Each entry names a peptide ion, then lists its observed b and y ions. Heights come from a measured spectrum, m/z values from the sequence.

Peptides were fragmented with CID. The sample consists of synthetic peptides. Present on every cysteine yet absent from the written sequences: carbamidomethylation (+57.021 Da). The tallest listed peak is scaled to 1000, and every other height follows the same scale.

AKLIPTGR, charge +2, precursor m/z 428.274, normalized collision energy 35
784.50|1 [y7]
681.43|2 [b7]
656.41|1000 [y6]
624.41|2 [b6]
543.32|401 [y5]
523.36|5 [b5]
392.76|74 [y7^2+]
341.22|2 [b7^2+]
333.19|17 [y3]
313.22|194 [b3]
272.17|1 [y5^2+]
262.18|1 [b5^2+]
232.14|11 [y2]
200.14|307 [b2]
175.12|41 [y1]

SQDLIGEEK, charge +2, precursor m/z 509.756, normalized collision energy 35
931.47|2 [y8]
872.40|29 [b8]
803.41|1000 [y7]
743.36|59 [b7]
688.39|157 [y6]
614.31|20 [b6]
575.30|281 [y5]
557.29|161 [b5]
466.24|43 [y8^2+]
462.22|411 [y4]
444.21|156 [b4]
405.20|39 [y3]
402.21|2 [y7^2+]
344.70|1 [y6^2+]
331.12|144 [b3]
288.16|1 [y5^2+]
276.16|61 [y2]
216.10|260 [b2]
147.11|2 [y1]

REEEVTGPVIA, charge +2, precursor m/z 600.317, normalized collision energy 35
1110.58|1 [b10]
997.49|190 [b9]
914.48|1 [y9]
898.43|1 [b8]
801.37|30 [b7]
785.44|1 [y8]
744.35|65 [b6]
656.40|4 [y7]
643.30|104 [b5]
557.33|87 [y6]
555.79|1000 [b10^2+]
544.24|9 [b4]
499.25|188 [b9^2+]
456.28|40 [y5]
449.72|10 [b8^2+]
415.19|4 [b3]
401.19|1 [b7^2+]
399.26|16 [y4]
372.68|1 [b6^2+]
322.16|1 [b5^2+]
302.21|1 [y3]
286.15|1 [b2]
203.14|31 [y2]